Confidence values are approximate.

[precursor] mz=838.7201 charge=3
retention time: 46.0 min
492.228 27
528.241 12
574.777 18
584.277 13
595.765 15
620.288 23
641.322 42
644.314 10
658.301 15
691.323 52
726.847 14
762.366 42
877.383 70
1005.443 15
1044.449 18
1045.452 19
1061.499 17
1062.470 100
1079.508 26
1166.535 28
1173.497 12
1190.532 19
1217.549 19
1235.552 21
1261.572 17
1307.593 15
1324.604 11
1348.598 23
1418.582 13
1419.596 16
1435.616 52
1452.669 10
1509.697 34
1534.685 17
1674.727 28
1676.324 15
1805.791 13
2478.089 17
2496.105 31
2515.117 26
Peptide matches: unknown
Precursor neutral mass: 2513.138 Da

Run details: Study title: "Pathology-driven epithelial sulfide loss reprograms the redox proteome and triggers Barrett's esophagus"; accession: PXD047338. Material from Homo sapiens was analysed. Proteolysis was carried out with trypsin. The instrument in this experiment was timsTOF Pro 2.